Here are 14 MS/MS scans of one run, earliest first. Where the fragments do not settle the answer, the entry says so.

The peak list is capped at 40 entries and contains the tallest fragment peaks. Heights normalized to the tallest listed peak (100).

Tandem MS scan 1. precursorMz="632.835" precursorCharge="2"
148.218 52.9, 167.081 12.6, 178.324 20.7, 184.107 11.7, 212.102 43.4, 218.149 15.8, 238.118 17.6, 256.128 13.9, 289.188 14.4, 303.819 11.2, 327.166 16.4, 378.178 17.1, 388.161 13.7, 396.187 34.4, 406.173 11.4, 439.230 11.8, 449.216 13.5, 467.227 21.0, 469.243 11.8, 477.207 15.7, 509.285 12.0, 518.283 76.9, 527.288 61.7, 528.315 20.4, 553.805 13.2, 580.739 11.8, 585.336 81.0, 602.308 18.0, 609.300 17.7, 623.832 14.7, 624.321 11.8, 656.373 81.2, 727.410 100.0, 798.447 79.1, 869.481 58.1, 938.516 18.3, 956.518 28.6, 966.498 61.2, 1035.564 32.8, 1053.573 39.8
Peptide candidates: {"AS[Dehydrated]APSAAAAGPAAAAK": 0.75, "ASAPS[Dehydrated]AAAAGPAAAAK": 0.05}
The peaks do not settle the modification site.
Measured neutral mass: 1263.655 Da
Annotated peaks (first sequence): 218.149 y2 | 289.188 y3 | 528.315 y6 | 585.336 y7 | 656.373 y8 | 727.410 y9 | 798.447 y10 | 869.481 y11 | 956.518 y12 | 1053.573 y13 | 527.288 y13(2+) | 212.102 b3 | 396.187 b5 | 467.227 b6 | 609.300 b8 | 1035.564 y13-18 | 518.283 y13-18(2+) | 553.805 y14-18(2+) | 378.178 b5-18 | 449.216 b6-18 | 184.107 a3 | 439.230 a6 | 623.832 parent-18(2+) | 624.321 parent-17(2+) | 238.118 internal S[Dehydrated]AP | 256.128 internal APS | 327.166 internal APSA | 469.243 internal PSAAAA

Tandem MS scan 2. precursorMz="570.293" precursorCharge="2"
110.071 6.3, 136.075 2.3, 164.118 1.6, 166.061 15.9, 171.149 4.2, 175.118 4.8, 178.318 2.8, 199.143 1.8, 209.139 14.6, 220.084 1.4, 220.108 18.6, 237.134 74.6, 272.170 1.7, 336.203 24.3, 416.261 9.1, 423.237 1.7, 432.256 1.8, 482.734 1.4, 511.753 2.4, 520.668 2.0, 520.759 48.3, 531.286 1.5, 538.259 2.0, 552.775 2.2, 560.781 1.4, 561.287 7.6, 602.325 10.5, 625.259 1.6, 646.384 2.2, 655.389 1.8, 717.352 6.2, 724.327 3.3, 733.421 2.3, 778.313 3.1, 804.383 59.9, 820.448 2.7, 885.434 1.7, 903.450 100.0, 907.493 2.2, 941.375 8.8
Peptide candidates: {"VHVSN[Deamidated]ADLQR": 0.99}
Modified residues: deamidation on N5
Molecular formula: C47H78N16O17
Explained intensity: 82%
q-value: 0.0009
Measured neutral mass: 1138.571 Da
Residues whose order the peaks leave open: L8-Q9
Annotated peaks: 175.118 y1 | 416.261 y3 | 531.286 y4 | 602.325 y5 | 717.352 y6 | 804.383 y7 | 903.450 y8 | 520.759 y9(2+) | 237.134 b2 | 336.203 b3 | 423.237 b4 | 538.259 b5 | 724.327 b7 | 885.434 y8-18 | 511.753 y9-18(2+) | 209.139 a2 | 561.287 parent-18(2+) | 110.071 imm H

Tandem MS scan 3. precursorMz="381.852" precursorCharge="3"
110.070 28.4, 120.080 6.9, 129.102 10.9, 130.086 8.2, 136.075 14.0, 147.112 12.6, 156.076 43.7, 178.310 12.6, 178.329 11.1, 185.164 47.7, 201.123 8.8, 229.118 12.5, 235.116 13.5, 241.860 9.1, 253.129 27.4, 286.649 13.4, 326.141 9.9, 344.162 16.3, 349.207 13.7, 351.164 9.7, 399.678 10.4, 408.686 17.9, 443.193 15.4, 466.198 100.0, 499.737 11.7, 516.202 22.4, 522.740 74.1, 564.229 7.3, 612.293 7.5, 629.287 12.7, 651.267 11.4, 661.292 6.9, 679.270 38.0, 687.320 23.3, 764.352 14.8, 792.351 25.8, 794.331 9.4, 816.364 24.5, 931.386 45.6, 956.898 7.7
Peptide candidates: {"VLDEDRYPH": 0.99}
Modified residues: none
Molecular formula: C50H74N14O17
Explained intensity: 67%
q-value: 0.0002
Measured neutral mass: 1142.534 Da
Residues whose order the peaks leave open: R6-Y7
Annotated peaks: 156.076 y1 | 253.129 y2 | 286.649 y4(2+) | 687.320 y5 | 344.162 y5(2+) | 816.364 y6 | 408.686 y6(2+) | 931.386 y7 | 466.198 y7(2+) | 522.740 y8(2+) | 235.116 y2-18 | 399.678 y6-18(2+) | 185.164 a2 | 201.123 internal LD-28 | 229.118 internal LD | 516.202 internal DEDR | 110.070 imm H | 136.075 imm Y

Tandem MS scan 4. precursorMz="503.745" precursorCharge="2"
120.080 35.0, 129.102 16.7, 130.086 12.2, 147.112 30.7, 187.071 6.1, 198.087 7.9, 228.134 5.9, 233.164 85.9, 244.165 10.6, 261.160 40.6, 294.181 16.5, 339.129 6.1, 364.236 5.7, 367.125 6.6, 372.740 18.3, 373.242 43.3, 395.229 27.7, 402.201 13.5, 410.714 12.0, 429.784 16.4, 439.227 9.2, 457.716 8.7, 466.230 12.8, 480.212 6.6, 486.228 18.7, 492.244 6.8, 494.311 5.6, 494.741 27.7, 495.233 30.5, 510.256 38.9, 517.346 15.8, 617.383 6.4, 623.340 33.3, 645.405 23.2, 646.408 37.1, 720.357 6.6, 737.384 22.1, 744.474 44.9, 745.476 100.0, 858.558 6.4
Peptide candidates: {"GET[Dehydrated]NLDTFK": 0.90}
Modified residues: dehydration on T3
Molecular formula: C44H67N11O16
Explained intensity: 41%
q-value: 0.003
Measured neutral mass: 1005.475 Da
Residues whose order the peaks leave open: G1-E2
Annotated peaks: 147.112 y1 | 294.181 y2 | 395.229 y3 | 510.256 y4 | 623.340 y5 | 737.384 y6 | 410.714 y7(2+) | 187.071 b2 | 129.102 y1-18 | 130.086 y1-17 | 492.244 y4-18 | 720.357 y6-17 | 402.201 y7-17(2+) | 466.230 y8-18(2+) | 367.125 b4-17 | 480.212 b5-17 | 494.741 parent-18(2+) | 495.233 parent-17(2+) | 120.080 imm F

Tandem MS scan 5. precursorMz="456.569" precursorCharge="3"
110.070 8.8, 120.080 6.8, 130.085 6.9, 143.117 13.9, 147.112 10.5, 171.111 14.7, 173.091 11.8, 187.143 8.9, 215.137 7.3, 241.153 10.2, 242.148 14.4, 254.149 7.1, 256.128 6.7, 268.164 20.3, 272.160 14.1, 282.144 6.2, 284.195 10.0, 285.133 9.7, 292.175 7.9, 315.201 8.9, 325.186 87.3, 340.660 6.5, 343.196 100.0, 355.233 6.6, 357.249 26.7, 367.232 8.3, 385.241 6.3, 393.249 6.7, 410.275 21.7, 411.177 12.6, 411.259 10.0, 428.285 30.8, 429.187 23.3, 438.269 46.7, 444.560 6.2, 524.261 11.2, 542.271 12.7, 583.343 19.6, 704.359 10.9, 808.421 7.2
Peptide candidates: {"HFGSLS[Dehydrated]SSPEPIK": 0.30, "HFGSLSS[Dehydrated]SPEPIK": 0.30, "HFGSLSSS[Dehydrated]PEPIK": 0.30}
The peaks do not settle the modification site.
Measured neutral mass: 1366.685 Da
Annotated peaks (first sequence): 147.112 y1 | 357.249 y3 | 583.343 y5 | 292.175 y5(2+) | 285.133 b2 | 429.187 b4 | 542.271 b5 | 130.085 y1-17 | 808.421 y8-18 | 411.177 b4-18 | 524.261 b5-18 | 340.660 b7-18(2+) | 110.070 imm H | 120.080 imm F

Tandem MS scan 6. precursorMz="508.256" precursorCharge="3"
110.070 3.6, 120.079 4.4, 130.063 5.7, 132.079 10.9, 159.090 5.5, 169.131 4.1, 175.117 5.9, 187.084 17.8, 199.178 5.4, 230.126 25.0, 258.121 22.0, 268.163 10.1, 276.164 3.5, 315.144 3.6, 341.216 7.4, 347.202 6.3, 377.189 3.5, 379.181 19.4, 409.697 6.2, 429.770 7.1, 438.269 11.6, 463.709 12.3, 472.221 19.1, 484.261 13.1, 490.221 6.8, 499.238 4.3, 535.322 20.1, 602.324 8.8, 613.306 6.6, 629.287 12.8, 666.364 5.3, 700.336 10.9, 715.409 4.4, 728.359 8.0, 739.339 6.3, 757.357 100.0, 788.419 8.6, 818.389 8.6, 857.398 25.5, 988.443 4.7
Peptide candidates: {"EREVDVEMPPPPK": 0.99}
Modified residues: none
Molecular formula: C66H107N17O22S
Explained intensity: 23%
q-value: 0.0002
Measured neutral mass: 1521.746 Da
Residues whose order the peaks leave open: E1-D5, P11-K13
Annotated peaks: 341.216 y3 | 438.269 y4 | 535.322 y5 | 268.163 y5(2+) | 666.364 y6 | 629.287 b5 | 315.144 b5(2+) | 728.359 b6 | 857.398 b7 | 988.443 b8

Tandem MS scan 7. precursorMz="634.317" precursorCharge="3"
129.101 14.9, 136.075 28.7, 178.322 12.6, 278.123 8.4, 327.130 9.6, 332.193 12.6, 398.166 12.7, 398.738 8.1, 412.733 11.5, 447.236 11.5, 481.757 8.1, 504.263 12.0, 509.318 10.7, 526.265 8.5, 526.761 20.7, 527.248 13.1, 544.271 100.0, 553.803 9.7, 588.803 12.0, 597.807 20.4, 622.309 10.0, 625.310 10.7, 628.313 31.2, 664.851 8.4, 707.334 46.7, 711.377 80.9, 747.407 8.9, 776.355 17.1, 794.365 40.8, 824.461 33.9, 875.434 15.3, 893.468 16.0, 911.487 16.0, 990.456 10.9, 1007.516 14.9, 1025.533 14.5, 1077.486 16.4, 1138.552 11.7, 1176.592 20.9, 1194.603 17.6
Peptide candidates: not identified
Measured neutral mass: 1899.929 Da

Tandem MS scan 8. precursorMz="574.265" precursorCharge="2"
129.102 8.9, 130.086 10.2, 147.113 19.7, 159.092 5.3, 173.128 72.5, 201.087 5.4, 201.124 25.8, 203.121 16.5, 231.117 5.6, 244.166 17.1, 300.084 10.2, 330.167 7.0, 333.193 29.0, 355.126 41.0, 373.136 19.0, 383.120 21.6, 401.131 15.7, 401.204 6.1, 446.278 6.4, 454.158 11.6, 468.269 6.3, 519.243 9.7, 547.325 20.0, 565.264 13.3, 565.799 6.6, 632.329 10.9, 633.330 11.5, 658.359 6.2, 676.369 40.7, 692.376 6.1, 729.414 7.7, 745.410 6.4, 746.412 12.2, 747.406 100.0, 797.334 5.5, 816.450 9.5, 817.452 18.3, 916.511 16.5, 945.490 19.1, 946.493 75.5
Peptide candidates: {"SD[Dehydrated]DTAETLWK": 0.30, "SDD[Dehydrated]TAETLWK": 0.30, "S[Dehydrated]DDTAETLWK": 0.20, "SDDT[Dehydrated]AETLWK": 0.10}
The peaks do not settle the modification site.
Measured neutral mass: 1146.515 Da
Annotated peaks (first sequence): 147.113 y1 | 333.193 y2 | 446.278 y3 | 547.325 y4 | 676.369 y5 | 747.406 y6 | 300.084 b3 | 401.131 b4 | 129.102 y1-18 | 130.086 y1-17 | 658.359 y5-18 | 383.120 b4-18 | 454.158 b5-18 | 797.334 b8-18 | 373.136 a4 | 565.264 parent-18(2+) | 201.087 internal AE | 159.092 imm W

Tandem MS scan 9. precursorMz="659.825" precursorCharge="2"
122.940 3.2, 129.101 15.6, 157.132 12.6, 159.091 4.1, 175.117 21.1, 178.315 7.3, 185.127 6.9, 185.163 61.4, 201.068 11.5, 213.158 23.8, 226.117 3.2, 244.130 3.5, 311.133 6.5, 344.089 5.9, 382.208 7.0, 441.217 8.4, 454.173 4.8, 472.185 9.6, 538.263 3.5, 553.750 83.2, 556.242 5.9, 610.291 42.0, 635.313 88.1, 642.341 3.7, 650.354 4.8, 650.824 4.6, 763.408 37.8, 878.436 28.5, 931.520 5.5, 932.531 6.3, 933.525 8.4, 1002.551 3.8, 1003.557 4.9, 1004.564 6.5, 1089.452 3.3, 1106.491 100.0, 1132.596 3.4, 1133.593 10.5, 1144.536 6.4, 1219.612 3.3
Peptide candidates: {"VIC[Nethylmaleimide]DKPTFDR": 0.99}
Modified residues: N-ethylmaleimide on C3
Molecular formula: C58H91N15O18S
Explained intensity: 79%
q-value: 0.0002
Measured neutral mass: 1317.635 Da
Residues whose order the peaks leave open: T7-D9
Annotated peaks: 175.117 y1 | 538.263 y4 | 635.313 y5 | 763.408 y6 | 382.208 y6(2+) | 878.436 y7 | 1106.491 y8 | 553.750 y8(2+) | 610.291 y9(2+) | 213.158 b2 | 441.217 b3 | 556.242 b4 | 1144.536 b9 | 185.163 a2 | 650.824 parent-18(2+) | 244.130 internal DK | 344.089 internal C[Nethylmaleimide]D | 472.185 internal C[Nethylmaleimide]DK

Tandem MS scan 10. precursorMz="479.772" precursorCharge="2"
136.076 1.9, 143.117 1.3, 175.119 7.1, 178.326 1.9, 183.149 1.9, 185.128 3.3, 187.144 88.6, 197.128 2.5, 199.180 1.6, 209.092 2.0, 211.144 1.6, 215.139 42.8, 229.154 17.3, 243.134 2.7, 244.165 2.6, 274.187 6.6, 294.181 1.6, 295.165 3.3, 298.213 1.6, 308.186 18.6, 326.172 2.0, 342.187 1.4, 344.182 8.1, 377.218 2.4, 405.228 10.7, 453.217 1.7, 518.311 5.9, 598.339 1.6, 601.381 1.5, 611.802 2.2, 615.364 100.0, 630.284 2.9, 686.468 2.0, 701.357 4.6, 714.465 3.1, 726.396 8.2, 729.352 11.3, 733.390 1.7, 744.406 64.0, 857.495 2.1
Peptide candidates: {"TLEPIMVR": 0.99}
Modified residues: none
Molecular formula: C42H75N11O12S
Explained intensity: 84%
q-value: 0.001
Measured neutral mass: 957.529 Da
Residues whose order the peaks leave open: none
Annotated peaks: 175.119 y1 | 274.187 y2 | 405.228 y3 | 518.311 y4 | 615.364 y5 | 308.186 y5(2+) | 744.406 y6 | 857.495 y7 | 215.139 b2 | 344.182 b3 | 598.339 y5-17 | 726.396 y6-18 | 197.128 b2-18 | 326.172 b3-18 | 187.144 a2 | 183.149 internal PI-28 | 211.144 internal PI | 243.134 internal LE | 342.187 internal PIM

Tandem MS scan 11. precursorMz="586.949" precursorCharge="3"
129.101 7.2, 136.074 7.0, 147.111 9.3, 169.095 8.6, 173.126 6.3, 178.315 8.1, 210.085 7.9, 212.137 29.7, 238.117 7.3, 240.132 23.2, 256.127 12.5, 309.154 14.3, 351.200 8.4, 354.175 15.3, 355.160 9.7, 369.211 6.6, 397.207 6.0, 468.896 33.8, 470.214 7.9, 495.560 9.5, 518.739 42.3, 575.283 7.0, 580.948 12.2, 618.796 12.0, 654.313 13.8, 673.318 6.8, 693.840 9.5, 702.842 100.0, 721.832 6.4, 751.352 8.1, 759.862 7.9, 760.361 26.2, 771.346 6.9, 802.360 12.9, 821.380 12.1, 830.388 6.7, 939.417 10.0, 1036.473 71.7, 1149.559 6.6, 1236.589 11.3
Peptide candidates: {"GTVN[Ammonia-loss]PASLPHEFESYK": 0.75}
Measured neutral mass: 1757.825 Da
Annotated peaks: 147.111 y1 | 397.207 y3 | 673.318 y5 | 802.360 y6 | 939.417 y7 | 470.214 y7(2+) | 1036.473 y8 | 518.739 y8(2+) | 1149.559 y9 | 575.283 y9(2+) | 1236.589 y10 | 618.796 y10(2+) | 654.313 y11(2+) | 702.842 y12(2+) | 751.352 y13(2+) | 355.160 b4 | 129.101 y1-18 | 693.840 y12-18(2+) | 240.132 b3-18 | 580.948 parent-18(3+) | 169.095 internal PA | 238.117 internal PAS-18 | 256.127 internal PAS | 369.211 internal PASL | 136.074 imm Y

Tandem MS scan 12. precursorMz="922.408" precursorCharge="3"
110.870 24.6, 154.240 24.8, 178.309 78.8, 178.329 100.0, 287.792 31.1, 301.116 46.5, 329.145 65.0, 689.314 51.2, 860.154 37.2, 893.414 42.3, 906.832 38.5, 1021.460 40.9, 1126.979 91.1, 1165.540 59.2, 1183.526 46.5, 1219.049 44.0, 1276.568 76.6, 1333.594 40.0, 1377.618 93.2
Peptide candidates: {"VNDALSSSNHFTN[Deamidated]PDGSQGQAWEFR": 0.55, "VNDALSSSN[Deamidated]HFTNPDGSQGQAWEFR": 0.30}
The peaks do not settle the modification site.
Measured neutral mass: 2764.202 Da
Annotated peaks (first sequence): 893.414 y7 | 1165.540 y10 | 1377.618 y12 | 689.314 y12(2+) | 1126.979 y20(2+) | 1183.526 y21(2+) | 1219.049 y22(2+) | 1276.568 y23(2+) | 1333.594 y24(2+) | 329.145 b3 | 301.116 internal NDA

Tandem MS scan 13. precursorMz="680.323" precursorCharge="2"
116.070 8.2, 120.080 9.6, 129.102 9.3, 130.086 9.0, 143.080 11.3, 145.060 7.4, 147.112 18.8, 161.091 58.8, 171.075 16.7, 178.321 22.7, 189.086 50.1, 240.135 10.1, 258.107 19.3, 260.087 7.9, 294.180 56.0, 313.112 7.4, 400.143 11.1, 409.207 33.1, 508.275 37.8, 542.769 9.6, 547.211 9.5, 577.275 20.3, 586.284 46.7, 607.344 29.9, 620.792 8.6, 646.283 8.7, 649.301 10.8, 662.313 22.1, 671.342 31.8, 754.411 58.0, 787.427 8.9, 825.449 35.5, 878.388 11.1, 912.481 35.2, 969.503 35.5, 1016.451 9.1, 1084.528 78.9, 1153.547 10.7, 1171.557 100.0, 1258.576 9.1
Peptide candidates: {"TSSN[Deamidated]GSAFVVDFK": 0.99}
Modified residues: deamidation on N4
Molecular formula: C60H90N14O22
Explained intensity: 81%
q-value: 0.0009
Measured neutral mass: 1358.631 Da
Residues whose order the peaks leave open: T1-S2
Annotated peaks: 147.112 y1 | 294.180 y2 | 409.207 y3 | 508.275 y4 | 607.344 y5 | 754.411 y6 | 825.449 y7 | 912.481 y8 | 969.503 y9 | 1084.528 y10 | 542.769 y10(2+) | 1171.557 y11 | 586.284 y11(2+) | 189.086 b2 | 129.102 y1-18 | 130.086 y1-17 | 1153.547 y11-18 | 577.275 y11-18(2+) | 620.792 y12-18(2+) | 171.075 b2-18 | 258.107 b3-18 | 161.091 a2 | 145.060 internal GS | 260.087 internal SN[Deamidated]G | 120.080 imm F

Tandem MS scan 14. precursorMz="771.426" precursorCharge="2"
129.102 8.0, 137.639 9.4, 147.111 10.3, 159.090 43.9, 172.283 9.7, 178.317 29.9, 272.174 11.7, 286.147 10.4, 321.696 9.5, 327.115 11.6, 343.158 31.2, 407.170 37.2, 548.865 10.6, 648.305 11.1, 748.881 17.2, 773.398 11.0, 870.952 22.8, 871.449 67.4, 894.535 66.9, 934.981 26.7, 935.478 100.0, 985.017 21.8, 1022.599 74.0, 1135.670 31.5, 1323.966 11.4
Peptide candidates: {"YGWIGAPTVTIVHK": 0.90}
Modified residues: none
Molecular formula: C74H112N18O18
Explained intensity: 41%
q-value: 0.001
Measured neutral mass: 1540.837 Da
Residues whose order the peaks leave open: Y1-W3, G5-A6, P7-H13
Annotated peaks: 147.111 y1 | 894.535 y8 | 1022.599 y10 | 1135.670 y11 | 407.170 b3 | 648.305 b6 | 129.102 y1-18 | 159.090 imm W

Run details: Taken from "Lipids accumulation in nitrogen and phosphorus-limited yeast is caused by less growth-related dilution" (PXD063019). The study's record names Yarrowia lipolytica and Rhodotorula toruloides. Sample details: strain: IFO0880; material: cells; method: label-free data-dependent acquisition, Orbitrap Fusion Lumos. Digestion protease: trypsin. Ions fragmented via HCD.